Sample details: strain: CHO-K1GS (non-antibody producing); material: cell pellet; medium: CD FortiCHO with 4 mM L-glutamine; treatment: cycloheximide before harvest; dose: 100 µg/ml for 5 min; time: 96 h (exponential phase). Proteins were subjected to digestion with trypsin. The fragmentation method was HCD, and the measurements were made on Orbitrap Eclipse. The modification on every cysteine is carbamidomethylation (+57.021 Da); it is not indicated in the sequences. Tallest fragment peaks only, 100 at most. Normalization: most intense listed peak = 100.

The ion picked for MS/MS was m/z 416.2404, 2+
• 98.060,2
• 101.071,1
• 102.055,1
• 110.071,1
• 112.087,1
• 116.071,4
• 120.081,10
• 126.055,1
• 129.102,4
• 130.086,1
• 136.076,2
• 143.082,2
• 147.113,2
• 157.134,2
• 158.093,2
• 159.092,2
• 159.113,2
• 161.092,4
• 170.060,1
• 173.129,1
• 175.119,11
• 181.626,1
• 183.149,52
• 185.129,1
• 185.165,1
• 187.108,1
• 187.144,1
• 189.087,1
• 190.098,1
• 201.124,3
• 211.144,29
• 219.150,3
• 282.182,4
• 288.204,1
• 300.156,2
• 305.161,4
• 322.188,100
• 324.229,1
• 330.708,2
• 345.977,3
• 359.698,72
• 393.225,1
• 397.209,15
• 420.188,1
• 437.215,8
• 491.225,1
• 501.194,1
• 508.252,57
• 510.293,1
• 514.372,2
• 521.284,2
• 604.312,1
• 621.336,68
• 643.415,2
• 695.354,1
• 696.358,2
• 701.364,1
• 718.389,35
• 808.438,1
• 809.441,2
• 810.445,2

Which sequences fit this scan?
LPLADFR, confident

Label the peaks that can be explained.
{"322.188": "y2", "359.698": "y6^2+", "621.336": "y5", "508.252": "y4", "183.149": "a2", "718.389": "y6", "211.144": "b2", "397.209": "internal PLAD", "175.119": "y1", "120.081": "imm(F)", "437.215": "y3", "282.182": "internal PLA", "305.161": "y2-NH3", "158.093": "y1-NH3", "300.156": "internal LAD", "157.134": "internal LA-CO", "510.293": "b5", "185.129": "internal LA", "604.312": "y5-NH3", "324.229": "b3", "491.225": "y4-NH3", "420.188": "y3-NH3", "112.087": "imm(R-NH3)", "701.364": "y6-NH3"}